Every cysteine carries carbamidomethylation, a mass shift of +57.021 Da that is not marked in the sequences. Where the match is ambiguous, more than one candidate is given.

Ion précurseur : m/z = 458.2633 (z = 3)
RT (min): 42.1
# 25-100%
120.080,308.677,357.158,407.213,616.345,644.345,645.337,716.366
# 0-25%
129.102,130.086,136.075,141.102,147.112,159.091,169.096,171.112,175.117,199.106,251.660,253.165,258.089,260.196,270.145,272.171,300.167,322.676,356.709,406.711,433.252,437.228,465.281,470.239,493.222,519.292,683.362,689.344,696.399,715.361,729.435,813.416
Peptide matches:
1. LRYPNLPCVLK	99%
Modifications: only the fixed ones; Formula: C63H105N17O15S; Intensity explained: 49%; Cleavages seen: 6 of 10; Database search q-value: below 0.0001; Residues the ladder does not order: L1-Y3, P4-N5, C8-V9
Peaks accounted for:
129.102,y1-18
130.086,y1-17
136.075,immonium Y
147.112,y1
253.165,b2-17
258.089,int PC
260.196,y2
300.167,y5-17(2+)
308.677,y5(2+)
322.676,b5(2+)
356.709,y6-17(2+)
357.158,int PCV
433.252,b3
470.239,int LPCV
519.292,y4
616.345,y5
644.345,b5
729.435,y6

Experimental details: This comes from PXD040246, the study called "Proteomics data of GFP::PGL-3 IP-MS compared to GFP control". The sample analysed here came from Caenorhabditis elegans. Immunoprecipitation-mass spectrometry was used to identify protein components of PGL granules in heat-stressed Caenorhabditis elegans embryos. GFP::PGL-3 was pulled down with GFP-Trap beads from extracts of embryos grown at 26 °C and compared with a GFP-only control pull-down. Sample details: material: embryos; treatment: heat stress (26 °C); extract: GFP-Trap immunoprecipitation. Peptides were produced with trypsin as the protease. Instrument: Orbitrap Exploris 480, HCD.